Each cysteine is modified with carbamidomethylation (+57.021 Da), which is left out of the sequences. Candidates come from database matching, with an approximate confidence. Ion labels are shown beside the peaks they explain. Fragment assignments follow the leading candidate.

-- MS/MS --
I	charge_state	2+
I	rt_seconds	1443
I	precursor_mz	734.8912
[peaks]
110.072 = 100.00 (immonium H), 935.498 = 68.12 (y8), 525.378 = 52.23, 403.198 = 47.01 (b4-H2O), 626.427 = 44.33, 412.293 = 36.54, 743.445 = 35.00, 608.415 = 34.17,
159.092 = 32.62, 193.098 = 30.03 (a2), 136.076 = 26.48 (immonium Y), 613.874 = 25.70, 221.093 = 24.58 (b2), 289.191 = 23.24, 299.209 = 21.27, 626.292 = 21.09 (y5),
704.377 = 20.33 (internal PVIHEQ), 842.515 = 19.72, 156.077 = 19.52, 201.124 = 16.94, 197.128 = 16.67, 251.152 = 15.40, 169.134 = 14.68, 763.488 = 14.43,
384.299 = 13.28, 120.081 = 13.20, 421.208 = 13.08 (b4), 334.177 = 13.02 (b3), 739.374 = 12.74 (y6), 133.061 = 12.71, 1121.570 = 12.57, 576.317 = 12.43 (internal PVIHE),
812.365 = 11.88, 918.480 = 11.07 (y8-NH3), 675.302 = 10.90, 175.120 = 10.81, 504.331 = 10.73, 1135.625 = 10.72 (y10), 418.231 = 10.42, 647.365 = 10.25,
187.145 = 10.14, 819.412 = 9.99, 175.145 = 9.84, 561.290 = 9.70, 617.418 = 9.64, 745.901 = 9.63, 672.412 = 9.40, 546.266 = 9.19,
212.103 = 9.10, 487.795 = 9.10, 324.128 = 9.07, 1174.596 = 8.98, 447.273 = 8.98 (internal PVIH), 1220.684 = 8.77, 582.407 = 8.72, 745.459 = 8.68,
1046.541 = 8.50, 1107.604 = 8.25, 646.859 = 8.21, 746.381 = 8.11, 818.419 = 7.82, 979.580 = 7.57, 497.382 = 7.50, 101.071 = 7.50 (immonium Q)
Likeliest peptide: GYISIPVIHEQNV [99%]
Modified residues: none
Theoretical neutral mass: 1467.7722 Da
Precursor error: -2.9 ppm
Bonds covered: 6 of 12
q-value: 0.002
Protein: BAG family molecular chaperone regulator 3 (BAG3, O95817)
Residues: 204-216
Taxon: Homo sapiens
Observed mass: 1467.768 Da
Cleavage: one end was not made by the enzyme

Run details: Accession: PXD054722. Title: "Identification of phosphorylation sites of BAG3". Material from Homo sapiens was analysed. Conditions of this sample: strain: HEK293; material: cells; genotype: BAG3-FLAG + empty Myc vector; extract: anti-FLAG immunoprecipitate, BAG3 gel band, trypsin digest. Enzymatic digestion was performed using trypsin. Run on Q Exactive, fragmented with HCD.